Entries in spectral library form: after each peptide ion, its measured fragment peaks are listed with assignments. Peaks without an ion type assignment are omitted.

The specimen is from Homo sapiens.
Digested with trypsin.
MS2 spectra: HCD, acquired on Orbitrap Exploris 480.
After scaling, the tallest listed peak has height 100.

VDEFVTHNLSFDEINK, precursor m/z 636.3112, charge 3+
> 120.081 <34> F immonium
> 129.102 <52> y1-H2O
> 130.086 <18> y1-NH3
> 147.113 <44> y1
> 187.108 <56> a2
> 215.103 <100> b2
> 244.129 <17> y2-NH3
> 261.156 <48> y2
> 344.145 <24> b3
> 374.240 <16> y3
> 392.146 <21> internal DEF
> 503.282 <25> y4
> 608.801 <18> y10 2+
> 618.310 <21> y5
> 708.859 <24> y12 2+
> 765.376 <16> y6
> 782.393 <36> y13 2+
> 782.896 <38> y13 2+ isotope
> 837.908 <21> y14-H2O 2+
> 846.915 <42> y14 2+
> 852.409 <50> y7
> 895.921 <15> y15-NH3 2+
> 896.417 <20> y15-NH3 2+ isotope
> 904.429 <94> y15 2+
> 965.495 <24> y8
> 1079.539 <18> y9
Estimated probability: 0.99